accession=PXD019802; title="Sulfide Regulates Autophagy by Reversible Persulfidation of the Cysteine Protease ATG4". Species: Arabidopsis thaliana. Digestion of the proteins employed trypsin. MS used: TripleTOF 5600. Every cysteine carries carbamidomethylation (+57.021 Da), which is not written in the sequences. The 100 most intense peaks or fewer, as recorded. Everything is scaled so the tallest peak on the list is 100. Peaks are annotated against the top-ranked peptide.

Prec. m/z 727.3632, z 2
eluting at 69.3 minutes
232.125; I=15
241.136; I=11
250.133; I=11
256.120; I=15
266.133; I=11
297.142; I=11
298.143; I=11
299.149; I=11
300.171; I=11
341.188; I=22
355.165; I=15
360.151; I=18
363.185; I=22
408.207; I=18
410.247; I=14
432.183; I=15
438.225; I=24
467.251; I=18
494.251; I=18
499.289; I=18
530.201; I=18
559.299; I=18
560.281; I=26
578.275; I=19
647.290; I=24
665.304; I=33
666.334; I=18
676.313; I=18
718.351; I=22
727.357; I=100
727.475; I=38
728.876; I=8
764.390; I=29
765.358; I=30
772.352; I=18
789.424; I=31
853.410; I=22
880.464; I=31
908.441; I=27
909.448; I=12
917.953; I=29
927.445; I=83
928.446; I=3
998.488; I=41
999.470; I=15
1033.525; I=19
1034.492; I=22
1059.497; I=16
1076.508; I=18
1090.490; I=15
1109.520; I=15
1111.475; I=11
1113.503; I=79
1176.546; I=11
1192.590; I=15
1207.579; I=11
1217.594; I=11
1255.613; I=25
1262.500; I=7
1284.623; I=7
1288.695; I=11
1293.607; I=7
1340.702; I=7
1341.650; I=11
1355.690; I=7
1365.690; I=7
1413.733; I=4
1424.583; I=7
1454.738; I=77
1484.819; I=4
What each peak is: y3 (363.185), y6 (578.275), y7 (665.304), y8 (764.390), y9 (927.445), y10 (998.488), y11 (1113.503), b8 (789.424), y7-H2O (647.290), precursor-H2O++ (718.351), precursor++ (727.357), y9 iso1 (928.446)
Likeliest peptide: LGGLDAYVSGSAESK
Estimated probability: 99%
Modified residues: none | Formula: C62H100N16O24 | Error: +1.5 ppm | Share of listed intensity explained: 33% | Bonds covered: 7 of 14 | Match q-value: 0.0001 | Order taken from the database: L1-L4, G10-A12, E13-K15